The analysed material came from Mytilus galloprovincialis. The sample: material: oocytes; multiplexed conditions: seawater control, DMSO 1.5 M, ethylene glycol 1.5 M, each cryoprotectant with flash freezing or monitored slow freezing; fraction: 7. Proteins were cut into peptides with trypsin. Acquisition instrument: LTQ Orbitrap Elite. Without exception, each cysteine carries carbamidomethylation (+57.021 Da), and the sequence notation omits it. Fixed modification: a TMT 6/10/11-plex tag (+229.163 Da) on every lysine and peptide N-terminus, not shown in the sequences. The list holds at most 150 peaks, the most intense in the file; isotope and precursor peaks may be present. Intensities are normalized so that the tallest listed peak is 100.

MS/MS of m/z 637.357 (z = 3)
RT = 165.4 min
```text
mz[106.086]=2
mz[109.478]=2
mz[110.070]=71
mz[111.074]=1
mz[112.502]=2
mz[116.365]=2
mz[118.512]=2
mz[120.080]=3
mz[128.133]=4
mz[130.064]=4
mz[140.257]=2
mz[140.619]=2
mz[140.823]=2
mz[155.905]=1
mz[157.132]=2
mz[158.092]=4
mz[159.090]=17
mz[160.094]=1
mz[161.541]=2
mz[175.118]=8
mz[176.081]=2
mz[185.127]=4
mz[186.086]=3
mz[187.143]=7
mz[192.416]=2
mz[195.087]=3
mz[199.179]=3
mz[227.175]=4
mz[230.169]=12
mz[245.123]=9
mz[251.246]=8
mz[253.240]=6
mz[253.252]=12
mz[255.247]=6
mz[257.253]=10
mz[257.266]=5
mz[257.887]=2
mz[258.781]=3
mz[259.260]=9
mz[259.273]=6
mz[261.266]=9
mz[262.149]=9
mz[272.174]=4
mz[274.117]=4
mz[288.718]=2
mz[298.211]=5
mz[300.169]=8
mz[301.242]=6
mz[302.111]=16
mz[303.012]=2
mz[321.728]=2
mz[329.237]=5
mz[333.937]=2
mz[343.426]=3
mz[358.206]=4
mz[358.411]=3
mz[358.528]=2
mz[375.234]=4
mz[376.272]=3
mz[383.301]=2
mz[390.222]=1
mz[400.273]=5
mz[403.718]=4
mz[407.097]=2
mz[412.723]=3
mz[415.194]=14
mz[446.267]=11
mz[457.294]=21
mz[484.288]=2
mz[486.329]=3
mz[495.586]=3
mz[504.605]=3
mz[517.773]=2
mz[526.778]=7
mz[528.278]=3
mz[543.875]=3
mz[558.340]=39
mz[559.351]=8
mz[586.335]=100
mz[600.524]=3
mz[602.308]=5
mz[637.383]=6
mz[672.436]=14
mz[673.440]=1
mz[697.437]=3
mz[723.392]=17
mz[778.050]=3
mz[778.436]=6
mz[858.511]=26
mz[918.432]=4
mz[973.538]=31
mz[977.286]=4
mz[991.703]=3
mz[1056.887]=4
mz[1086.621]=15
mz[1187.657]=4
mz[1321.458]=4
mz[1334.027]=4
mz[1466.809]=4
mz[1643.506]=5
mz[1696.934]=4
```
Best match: VAGEHTLDWLLAISR (99%)
Calculated monoisotopic mass: 1909.0624 Da
Matched intensity: 71%
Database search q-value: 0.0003
Taxon: Mytilus galloprovincialis
Order not fixed by the main ion series: none
Assignments:
mz,ion
586.335,b4
110.070,imm H
558.340,a4
973.538,y8
858.511,y7
457.294,b3
159.090,imm W
723.392,b5
302.111,internal DW
1086.621,y9
672.436,y6
415.194,internal LDW
230.169,whole tag
446.267,y4
262.149,y2
245.123,y2-NH3
175.118,y1
300.169,internal WL
559.351,y5
526.778,b8²⁺
301.242,a1
298.211,internal LLA
400.273,b2
329.237,b1
158.092,y1-NH3
375.234,y3
403.718,b6-H2O²⁺
128.133,reporter
274.117,internal DW-CO
1187.657,y10
272.174,internal WL-CO
185.127,internal LA
227.175,internal LL
358.206,y3-NH3
199.179,internal LL-CO
528.278,internal LDWL
412.723,b6²⁺
484.288,internal WLLA
517.773,b8-H2O²⁺
157.132,internal LA-CO
160.094,imm W iso1
673.440,y6 iso1
111.074,imm H iso1